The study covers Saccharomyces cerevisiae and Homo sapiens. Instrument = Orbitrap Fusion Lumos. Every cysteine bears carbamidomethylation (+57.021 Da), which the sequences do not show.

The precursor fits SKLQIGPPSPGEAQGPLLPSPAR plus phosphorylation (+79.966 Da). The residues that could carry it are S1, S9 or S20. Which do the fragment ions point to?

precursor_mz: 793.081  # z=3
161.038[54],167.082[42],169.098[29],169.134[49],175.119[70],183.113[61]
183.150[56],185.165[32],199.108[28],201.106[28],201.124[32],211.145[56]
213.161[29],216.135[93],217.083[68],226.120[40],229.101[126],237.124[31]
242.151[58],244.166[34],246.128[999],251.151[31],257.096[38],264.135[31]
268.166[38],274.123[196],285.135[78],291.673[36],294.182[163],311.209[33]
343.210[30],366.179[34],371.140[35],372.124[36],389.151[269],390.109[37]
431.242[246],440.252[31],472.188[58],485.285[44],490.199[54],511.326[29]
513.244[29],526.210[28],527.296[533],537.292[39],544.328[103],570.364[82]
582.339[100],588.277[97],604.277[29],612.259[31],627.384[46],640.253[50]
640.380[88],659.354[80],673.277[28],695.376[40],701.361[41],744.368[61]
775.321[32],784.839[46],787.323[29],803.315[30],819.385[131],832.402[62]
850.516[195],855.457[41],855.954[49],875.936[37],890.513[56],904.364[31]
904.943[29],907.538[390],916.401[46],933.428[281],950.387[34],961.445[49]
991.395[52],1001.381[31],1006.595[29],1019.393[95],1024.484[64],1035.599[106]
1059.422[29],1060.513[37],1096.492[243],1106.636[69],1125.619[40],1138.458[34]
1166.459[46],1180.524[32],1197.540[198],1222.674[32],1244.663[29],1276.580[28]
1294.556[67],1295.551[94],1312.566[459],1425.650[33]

The modified site is S9, giving SKLQIGPPS[Phospho]PGEAQGPLLPSPAR. Localization to S9 is in line with b2 at 216.135, b5 at 570.364 and b6 at 627.384; localization to S1 is not. y5 at 527.296, y8 at 850.516 and y9 at 907.538 will fit S9 but will not fit S20.

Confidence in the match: 0.99
Interpreted peaks: 175.119: y1, 343.210: y3, 527.296: y5, 640.380: y6, 850.516: y8, 907.538: y9, 1035.599: y10, 1106.636: y11, 695.376: y14 2+, 875.936: y17 2+, 216.135: b2, 570.364: b5, 627.384: b6, 855.457: y18-H3PO4 2+, 199.108: b2-NH3, 311.209: b3-H2O, 440.252: b4-NH3, 890.513: b9-H3PO4, 1244.663: b13-H3PO4, 268.166: internal-IGP, 855.954: y18-H3PO4 2+ 13C